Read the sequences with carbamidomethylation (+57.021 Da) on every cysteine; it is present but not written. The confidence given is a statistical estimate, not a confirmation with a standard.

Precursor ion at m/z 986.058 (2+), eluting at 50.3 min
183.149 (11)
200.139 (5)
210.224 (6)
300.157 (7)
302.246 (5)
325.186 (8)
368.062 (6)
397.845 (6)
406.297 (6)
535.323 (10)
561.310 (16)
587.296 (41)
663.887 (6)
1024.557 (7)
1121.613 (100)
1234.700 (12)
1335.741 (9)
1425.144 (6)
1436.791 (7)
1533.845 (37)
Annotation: 587.30 (y5), 1024.56 (y9), 1121.61 (y10 +P), 561.31 (y10^2), 1234.70 (y11 +L), 1335.74 (y12 +T), 1436.79 (y13 +T), 1533.85 (y14 +P), 325.19 (b4), 535.32 (b6 +LP), 200.14 (a3), 300.16 (PTT internal)
Match: AGVPLPTTLPPNLIPPSMR
How sure: very likely
Also possible: none close
Monoisotopic mass: 1970.1023 Da; Share of listed intensity explained: 83%; Bond coverage: 8 of 18; Species: Chaetomium thermophilum; Precursor neutral mass: 1970.101 Da; Residues whose order the peaks leave open: A1-P4, P11-I14, P15-R19

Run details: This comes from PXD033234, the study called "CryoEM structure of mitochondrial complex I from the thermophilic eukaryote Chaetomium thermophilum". The analysed material came from Thermochaetoides thermophila. Sample details: material: purified mitochondrial complex I. The digestion used trypsin. Run on Orbitrap Fusion Lumos, fragmented with HCD.